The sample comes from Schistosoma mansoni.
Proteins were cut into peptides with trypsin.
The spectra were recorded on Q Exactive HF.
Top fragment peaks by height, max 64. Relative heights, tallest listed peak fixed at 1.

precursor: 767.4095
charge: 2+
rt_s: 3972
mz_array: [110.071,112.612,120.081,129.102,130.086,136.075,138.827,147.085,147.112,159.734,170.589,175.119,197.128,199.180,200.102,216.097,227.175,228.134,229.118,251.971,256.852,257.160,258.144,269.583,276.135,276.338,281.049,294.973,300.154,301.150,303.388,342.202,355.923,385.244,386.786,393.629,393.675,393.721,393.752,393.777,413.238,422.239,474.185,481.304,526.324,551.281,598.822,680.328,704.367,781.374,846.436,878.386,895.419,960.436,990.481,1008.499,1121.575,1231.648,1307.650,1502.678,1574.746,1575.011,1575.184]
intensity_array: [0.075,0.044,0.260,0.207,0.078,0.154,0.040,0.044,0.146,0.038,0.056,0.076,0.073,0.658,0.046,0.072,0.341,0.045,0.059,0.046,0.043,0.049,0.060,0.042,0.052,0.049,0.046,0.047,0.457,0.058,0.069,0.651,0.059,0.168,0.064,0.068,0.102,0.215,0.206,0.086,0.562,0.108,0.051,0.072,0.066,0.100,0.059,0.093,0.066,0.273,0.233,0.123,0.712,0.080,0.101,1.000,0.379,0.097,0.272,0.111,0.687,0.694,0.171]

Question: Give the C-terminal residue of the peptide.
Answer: Lysine, written K.

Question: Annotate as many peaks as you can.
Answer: 147.112 is y1 | 422.239 is y3 | 551.281 is y4 | 680.328 is y5 | 781.374 is y6 | 895.419 is y7 | 1008.499 is y8 | 1121.575 is y9 | 1307.650 is y11 | 227.175 is b2 | 342.202 is b3 | 413.238 is b4 | 526.324 is b5 | 129.102 is y1-H2O | 130.086 is y1-NH3 | 257.160 is y2-H2O | 258.144 is y2-NH3 | 878.386 is y7-NH3 | 990.481 is y8-H2O | 199.180 is a2 | 385.244 is a4 | 216.097 is internal NT | 228.134 is internal LN | 229.118 is internal LD | 276.135 is internal FQ | 300.154 is internal LDA | 474.185 is internal NTEE | 120.081 is F immonium

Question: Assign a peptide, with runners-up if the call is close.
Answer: LLDAILNTEEFQK [0.99]